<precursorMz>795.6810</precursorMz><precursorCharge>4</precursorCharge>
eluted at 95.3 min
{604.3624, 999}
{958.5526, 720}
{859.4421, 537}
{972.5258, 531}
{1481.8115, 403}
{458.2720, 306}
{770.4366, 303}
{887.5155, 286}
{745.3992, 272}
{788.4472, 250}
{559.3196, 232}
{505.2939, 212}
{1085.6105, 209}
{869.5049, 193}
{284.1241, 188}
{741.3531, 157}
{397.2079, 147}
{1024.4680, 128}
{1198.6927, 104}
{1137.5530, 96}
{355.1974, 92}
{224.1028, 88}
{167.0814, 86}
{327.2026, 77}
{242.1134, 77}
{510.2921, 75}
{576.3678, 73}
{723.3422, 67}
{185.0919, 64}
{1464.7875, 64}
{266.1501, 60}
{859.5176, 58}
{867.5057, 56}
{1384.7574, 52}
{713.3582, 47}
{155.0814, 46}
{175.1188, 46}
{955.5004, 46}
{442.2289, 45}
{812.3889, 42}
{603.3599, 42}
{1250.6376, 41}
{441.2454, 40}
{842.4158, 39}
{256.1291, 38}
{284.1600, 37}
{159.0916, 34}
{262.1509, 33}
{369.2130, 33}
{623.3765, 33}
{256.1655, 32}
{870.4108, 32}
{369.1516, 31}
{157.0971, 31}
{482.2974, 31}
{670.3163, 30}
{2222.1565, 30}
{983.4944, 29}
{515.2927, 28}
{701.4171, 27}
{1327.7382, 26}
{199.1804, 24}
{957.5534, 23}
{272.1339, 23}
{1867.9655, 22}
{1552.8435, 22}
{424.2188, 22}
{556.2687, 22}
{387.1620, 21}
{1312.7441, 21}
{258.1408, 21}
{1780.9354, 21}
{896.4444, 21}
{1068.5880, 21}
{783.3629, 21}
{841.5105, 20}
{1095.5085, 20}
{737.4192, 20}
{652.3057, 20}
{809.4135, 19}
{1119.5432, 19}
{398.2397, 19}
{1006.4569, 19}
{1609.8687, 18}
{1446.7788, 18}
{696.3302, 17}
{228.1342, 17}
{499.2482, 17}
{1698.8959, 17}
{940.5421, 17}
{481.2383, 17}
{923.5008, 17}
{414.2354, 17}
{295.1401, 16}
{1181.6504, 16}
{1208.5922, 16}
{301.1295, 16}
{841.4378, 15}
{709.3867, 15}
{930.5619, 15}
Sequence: [TMTpro]-EAVPSVAPSGLSGGGGAPGELIINWTPVSR
Confidence in the match: 0.99
Also possible: none
Chemical formula: C135[13C]7H228N36[15N]2O44; Theoretical neutral mass: 3178.6947 Da; Precursor mass error: +0.1 ppm; Intensity explained: 83%; Bonds covered: 22 of 29; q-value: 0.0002; Organism: Rattus norvegicus; Observed mass: 3178.695 Da
Fragment matches: 175.12 (y1) | 262.15 (y2) | 458.27 (y4) | 559.32 (y5) | 745.40 (y6) | 859.44 (y7) | 972.53 (y8) | 1085.61 (y9) | 1198.69 (y10) | 1327.74 (y11) | 1384.76 (y12) | 1481.81 (y13) | 1552.84 (y14) | 1609.87 (y15) | 1780.94 (y18) | 1867.97 (y19) | 2222.16 (y23) | 505.29 (b2) | 604.36 (b3) | 701.42 (b4) | 788.45 (b5) | 887.52 (b6) | 958.55 (b7) | 1312.74 (b11) | 1698.90 (b17) | 441.25 (y4-NH3) | 841.44 (y7-H2O) | 842.42 (y7-NH3) | 955.50 (y8-NH3) | 1068.59 (y9-NH3) | 1464.79 (y13-NH3) | 770.44 (b5-H2O) | 869.50 (b6-H2O) | 940.54 (b7-H2O) | 1181.65 (b10-H2O) | 576.37 (a3) | 859.52 (a6) | 930.56 (a7) | 155.08 (int(PG)) | 157.10 (int(PS-CO)) | 167.08 (int(PS-H2O)) | 185.09 (int(PS)) | 224.10 (int(PSG-H2O)) | 228.13 (int(IN)) | 242.11 (int(PSG)) | 256.13 (int(APS)) | 266.15 (int(VPS-H2O)) | 284.12 (int(PGE)) | 284.16 (int(VPS)) | 301.13 (int(NW)) | 355.20 (int(AVPS)) | 397.21 (int(PGEL)) | 442.23 (int(PSGLS)) | 499.25 (int(PSGLSG)) | 510.29 (int(PGELI)) | 623.38 (int(PGELII)) | 159.09 (immonium W)

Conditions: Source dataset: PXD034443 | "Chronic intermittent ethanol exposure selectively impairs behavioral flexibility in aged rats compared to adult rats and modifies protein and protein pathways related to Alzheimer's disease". Origin (species): Rattus norvegicus. The sample: material: hippocampus; time: aged (70 weeks old at start); tmt mix: ethanol gavage and water gavage rats; fraction: 4. Proteolytic enzyme: trypsin. Mass spectrometer used: Q Exactive HF.